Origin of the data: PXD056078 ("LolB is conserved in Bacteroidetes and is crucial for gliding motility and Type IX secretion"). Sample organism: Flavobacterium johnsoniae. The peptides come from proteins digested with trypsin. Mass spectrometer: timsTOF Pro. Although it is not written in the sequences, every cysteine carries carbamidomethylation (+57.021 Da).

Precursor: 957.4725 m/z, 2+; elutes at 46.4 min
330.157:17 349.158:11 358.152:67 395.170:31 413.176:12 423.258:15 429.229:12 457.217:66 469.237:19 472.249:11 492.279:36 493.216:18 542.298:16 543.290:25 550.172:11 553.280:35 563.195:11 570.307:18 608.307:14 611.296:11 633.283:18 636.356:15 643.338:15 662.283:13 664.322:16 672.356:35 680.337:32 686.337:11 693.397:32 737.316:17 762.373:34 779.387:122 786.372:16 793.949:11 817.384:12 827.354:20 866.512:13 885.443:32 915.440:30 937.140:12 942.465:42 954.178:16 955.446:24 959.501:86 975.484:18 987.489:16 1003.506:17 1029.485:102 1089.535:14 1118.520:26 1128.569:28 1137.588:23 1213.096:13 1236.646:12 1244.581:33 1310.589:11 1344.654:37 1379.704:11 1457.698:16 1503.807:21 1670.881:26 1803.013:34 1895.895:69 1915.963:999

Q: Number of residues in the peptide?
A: 17 residues in total.

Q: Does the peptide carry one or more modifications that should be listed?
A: Yes, report deamidation on N7.

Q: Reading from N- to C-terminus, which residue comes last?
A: K, lysine.

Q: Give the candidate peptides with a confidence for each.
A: GNWVLTN(+0.98)VSYPGSDYIK
Probability correct: 95%

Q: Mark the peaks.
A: 330.157 is a3, 358.152 is b3, 423.258 is y3, 457.217 is b4, 553.280 is b5-NH3, 570.307 is b5, 633.283 is PGSDYI internal, 664.322 is y6-H2O, 762.373 is y7-NH3, 779.387 is y7, 786.372 is b7, 885.443 is b8, 942.465 is y8, 955.446 is b9-NH3, 1029.485 is y9, 1118.520 is b10-NH3, 1128.569 is y10, 1344.654 is y12, 1457.698 is y13

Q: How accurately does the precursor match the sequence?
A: That is an error of +5.1 ppm, since the calculated m/z is 957.4676.

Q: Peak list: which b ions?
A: b3, b4, b5, b7 and b8.